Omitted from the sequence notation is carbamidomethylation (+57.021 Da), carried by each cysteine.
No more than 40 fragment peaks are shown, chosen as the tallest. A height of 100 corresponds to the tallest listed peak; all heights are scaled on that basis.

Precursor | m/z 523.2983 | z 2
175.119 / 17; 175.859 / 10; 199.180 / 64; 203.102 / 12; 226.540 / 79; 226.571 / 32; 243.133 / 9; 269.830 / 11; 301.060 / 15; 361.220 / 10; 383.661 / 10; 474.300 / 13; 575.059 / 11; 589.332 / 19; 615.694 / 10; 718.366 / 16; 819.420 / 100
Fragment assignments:
y7: 819.420
a2: 199.180
y5: 589.332
y1: 175.119
y6: 718.366
y4: 474.300
y3: 361.220
Best hit: LITEDIVSR (confident, 99%)
PTMs: none | Backbone bonds with an ion: 6 of 8 | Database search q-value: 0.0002 | From protein: Cellobiose phosphorylase (SAMN02745226_00450, A0A1M7S434) | Precursor neutral mass: 1044.582 Da | Order not fixed by the main ion series: V7-S8

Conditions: Taxon: Fervidobacterium gondwanense DSM 13020. Proteins extracted by bead-beating, short SDS-PAGE migration, single band excised, cysteine alkylation, trypsin digestion; peptides analysed on Orbitrap Exploris 480 in data-dependent mode; spectral counting quantification. Recorded for this sample: strain: DSM 13020; genome: CP126501. Proteins were digested with trypsin. Spectra from Orbitrap Exploris 480.